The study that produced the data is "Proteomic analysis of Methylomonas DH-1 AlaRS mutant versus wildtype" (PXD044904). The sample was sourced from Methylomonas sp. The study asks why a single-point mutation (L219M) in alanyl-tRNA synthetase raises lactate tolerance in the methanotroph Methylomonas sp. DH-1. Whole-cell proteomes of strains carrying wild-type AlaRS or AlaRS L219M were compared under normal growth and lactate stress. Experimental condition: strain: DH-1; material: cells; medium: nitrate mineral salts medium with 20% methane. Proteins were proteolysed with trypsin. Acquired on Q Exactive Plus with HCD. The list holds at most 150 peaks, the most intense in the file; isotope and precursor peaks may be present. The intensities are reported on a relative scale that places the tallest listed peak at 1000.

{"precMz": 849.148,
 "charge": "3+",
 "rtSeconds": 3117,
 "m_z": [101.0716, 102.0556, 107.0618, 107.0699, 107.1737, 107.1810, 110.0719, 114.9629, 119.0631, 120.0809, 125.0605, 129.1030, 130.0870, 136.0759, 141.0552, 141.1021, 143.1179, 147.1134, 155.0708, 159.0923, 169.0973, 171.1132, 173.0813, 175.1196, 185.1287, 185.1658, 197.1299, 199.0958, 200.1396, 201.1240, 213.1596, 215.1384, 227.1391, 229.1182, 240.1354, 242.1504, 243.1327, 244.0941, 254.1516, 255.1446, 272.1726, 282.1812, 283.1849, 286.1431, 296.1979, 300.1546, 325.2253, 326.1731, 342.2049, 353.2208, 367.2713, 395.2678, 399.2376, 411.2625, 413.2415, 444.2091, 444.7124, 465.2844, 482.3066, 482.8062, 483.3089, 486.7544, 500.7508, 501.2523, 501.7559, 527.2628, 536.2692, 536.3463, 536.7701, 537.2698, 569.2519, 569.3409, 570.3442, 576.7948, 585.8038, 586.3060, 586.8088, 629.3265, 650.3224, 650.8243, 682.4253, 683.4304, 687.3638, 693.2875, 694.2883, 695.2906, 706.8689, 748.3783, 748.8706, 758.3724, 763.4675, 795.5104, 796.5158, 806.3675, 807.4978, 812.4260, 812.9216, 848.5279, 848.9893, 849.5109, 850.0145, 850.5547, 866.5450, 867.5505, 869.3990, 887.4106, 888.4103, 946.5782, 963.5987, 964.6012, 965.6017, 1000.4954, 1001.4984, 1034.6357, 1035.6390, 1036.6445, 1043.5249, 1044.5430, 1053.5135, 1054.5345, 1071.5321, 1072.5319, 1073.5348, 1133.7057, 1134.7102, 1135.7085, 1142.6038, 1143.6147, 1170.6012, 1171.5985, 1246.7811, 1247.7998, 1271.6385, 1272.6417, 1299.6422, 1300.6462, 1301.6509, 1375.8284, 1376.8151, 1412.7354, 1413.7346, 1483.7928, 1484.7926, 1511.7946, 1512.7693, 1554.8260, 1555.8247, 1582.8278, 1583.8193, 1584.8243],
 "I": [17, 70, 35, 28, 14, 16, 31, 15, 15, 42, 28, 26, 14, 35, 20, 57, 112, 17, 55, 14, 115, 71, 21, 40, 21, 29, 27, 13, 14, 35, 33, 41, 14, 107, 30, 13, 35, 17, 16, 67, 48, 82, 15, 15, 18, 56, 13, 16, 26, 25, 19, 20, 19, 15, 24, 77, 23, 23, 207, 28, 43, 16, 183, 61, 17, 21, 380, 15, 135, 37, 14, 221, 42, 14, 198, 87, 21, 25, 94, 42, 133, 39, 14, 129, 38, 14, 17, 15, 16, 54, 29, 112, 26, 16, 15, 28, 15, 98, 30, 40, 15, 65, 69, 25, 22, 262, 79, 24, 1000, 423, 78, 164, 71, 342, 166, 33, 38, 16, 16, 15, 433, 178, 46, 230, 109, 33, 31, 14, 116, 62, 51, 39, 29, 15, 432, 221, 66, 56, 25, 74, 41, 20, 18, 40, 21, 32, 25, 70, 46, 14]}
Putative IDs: {"RLETEEELAVEIVAPALLSPLPR": "secure"}
Modified residues: none
Monoisotopic mass: 2544.4163 Da
Neutral mass: 2544.422 Da
Fragment ions: [(102.0556, "imm(E)"), (141.1021, "internal AP-CO"), (143.1179, "internal AV-CO"), (169.0973, "internal AP"), (171.1132, "internal AV"), (175.1196, "y1"), (185.1287, "internal LA"), (185.1658, "internal IV-CO"), (201.1240, "internal LS"), (213.1596, "internal IV"), (215.1384, "internal LE-CO"), (229.1182, "internal VE"), (240.1354, "internal APA"), (243.1327, "internal LE"), (255.1446, "y2-NH3"), (272.1726, "y2"), (282.1812, "internal PAL"), (283.1849, "internal PAL+i"), (300.1546, "internal AVE"), (342.2049, "internal VEI"), (353.2208, "internal APAL"), (395.2678, "internal PALL"), (399.2376, "b3"), (411.2625, "internal LLSP"), (413.2415, "internal ELAV"), (444.2091, "b7²⁺"), (444.7124, "b7²⁺+i"), (465.2844, "y4-NH3"), (482.3066, "y4"), (483.3089, "y4+i"), (500.7508, "b8²⁺"), (501.2523, "b8²⁺+i"), (501.7559, "b8²⁺+2i"), (527.2628, "b9-H2O²⁺"), (536.2692, "b9²⁺"), (536.7701, "b9²⁺+i"), (537.2698, "b9²⁺+2i"), (569.3409, "y5"), (570.3442, "y5+i"), (576.7948, "b10-H2O²⁺"), (585.8038, "b10²⁺"), (586.3060, "b10²⁺+i"), (586.8088, "b10²⁺+2i"), (629.3265, "b5"), (650.3224, "b11²⁺"), (650.8243, "b11²⁺+i"), (682.4253, "y6"), (683.4304, "y6+i"), (706.8689, "b12²⁺"), (758.3724, "b6"), (795.5104, "y7"), (796.5158, "y7+i"), (866.5450, "y8"), (867.5505, "y8+i"), (869.3990, "b7-H2O"), (887.4106, "b7"), (888.4103, "b7+i"), (946.5782, "y9-NH3"), (963.5987, "y9"), (964.6012, "y9+i"), (965.6017, "y9+2i"), (1000.4954, "b8"), (1001.4984, "b8+i"), (1034.6357, "y10"), (1035.6390, "y10+i"), (1036.6445, "y10+2i"), (1053.5135, "b9-H2O"), (1071.5321, "b9"), (1072.5319, "b9+i"), (1073.5348, "b9+2i"), (1133.7057, "y11"), (1134.7102, "y11+i"), (1135.7085, "y11+2i"), (1142.6038, "a10"), (1143.6147, "a10+i"), (1170.6012, "b10"), (1171.5985, "b10+i"), (1246.7811, "y12"), (1299.6422, "b11"), (1300.6462, "b11+i"), (1301.6509, "b11+2i"), (1375.8284, "y13"), (1412.7354, "b12"), (1413.7346, "b12+i"), (1483.7928, "a13"), (1484.7926, "a13+i"), (1511.7946, "b13"), (1582.8278, "b14"), (1583.8193, "b14+i"), (1584.8243, "b14+2i")]